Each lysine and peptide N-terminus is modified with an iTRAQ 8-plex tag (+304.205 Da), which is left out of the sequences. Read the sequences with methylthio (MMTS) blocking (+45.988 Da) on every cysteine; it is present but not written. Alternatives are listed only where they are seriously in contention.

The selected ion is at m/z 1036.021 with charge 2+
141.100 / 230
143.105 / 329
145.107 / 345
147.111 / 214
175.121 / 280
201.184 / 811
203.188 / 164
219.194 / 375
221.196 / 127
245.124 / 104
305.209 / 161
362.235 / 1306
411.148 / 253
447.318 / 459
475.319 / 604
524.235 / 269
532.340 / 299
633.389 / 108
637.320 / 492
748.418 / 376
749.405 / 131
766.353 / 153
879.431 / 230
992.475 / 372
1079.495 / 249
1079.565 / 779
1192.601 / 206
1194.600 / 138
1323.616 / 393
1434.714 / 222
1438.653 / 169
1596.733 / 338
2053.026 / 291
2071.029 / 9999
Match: GLGTDEDSLIEIICSR (99%)
PTMs: only the fixed ones; Formula: C79[13C]7H147N22[15N]O31S2; Share of listed intensity explained: 85%; Bond coverage: 14 of 15; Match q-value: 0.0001; Neutral mass: 2070.027 Da
Labelled peaks: 2071.029 [prec] | 362.235 [b1] | 1079.565 [y9] | 475.319 [b2] | 637.320 [y5] | 447.318 [a2] | 1323.616 [y11] | 748.418 [b5] | 992.475 [b7] | 1596.733 [y14] | 532.340 [b3] | 175.121 [y1] | 524.235 [y4] | 411.148 [y3] | 1079.495 [b8] | 879.431 [y7] | 1434.714 [b11] | 1192.601 [b9] | 1438.653 [y12] | 766.353 [y6] | 1194.600 [y10] | 633.389 [b4] | 245.124 [y2-NH3]

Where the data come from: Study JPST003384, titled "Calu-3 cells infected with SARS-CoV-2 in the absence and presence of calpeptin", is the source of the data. The sample was obtained from Homo sapiens. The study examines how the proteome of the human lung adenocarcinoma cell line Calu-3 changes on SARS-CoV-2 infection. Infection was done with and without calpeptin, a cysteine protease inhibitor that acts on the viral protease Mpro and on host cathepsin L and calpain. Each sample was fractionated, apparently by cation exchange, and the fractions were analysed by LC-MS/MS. Cell lysate proteins digested and fractionated (apparently cation exchange, CEX fractions); 85 min LC gradient on a TripleTOF 5600. Sample conditions: strain: Calu-3; material: cells. Cleavage enzyme: trypsin. The data come from TripleTOF 5600.